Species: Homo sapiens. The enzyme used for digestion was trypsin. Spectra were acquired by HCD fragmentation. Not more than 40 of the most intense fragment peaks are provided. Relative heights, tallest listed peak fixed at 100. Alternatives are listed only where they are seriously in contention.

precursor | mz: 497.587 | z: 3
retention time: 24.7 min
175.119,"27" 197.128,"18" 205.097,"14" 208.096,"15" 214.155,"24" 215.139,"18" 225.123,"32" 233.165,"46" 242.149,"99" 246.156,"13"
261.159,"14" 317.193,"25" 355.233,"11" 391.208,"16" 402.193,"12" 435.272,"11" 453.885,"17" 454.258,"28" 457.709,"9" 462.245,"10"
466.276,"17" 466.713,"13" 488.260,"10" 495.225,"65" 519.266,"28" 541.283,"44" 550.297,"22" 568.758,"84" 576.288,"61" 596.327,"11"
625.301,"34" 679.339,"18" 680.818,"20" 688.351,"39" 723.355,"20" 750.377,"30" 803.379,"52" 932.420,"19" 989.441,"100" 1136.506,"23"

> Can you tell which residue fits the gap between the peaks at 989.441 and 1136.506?
That is a gap of 147.065, so it matches phenylalanine (F) (residue mass 147.068).

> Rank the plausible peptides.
{"LQLFGQ[+0.9840]DFSHAAR": "99%"}

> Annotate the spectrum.
* 175.12 = y_1
* 205.10 = int(FG)
* 214.16 = a_2
* 225.12 = b_2-NH3
* 233.17 = int(LF-CO)
* 242.15 = b_2
* 246.16 = y_2
* 261.16 = int(LF)
* 317.19 = y_3
* 355.23 = b_3
* 402.19 = y_7²⁺
* 457.71 = y_8-H2O²⁺
* 466.71 = y_8²⁺
* 495.23 = y_9²⁺
* 541.28 = y_5
* 568.76 = y_10²⁺
* 625.30 = y_11²⁺
* 680.82 = y_12-NH3²⁺
* 688.35 = y_6
* 932.42 = y_8
* 989.44 = y_9
* 1136.51 = y_10

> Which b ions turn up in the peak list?
b2 and b3.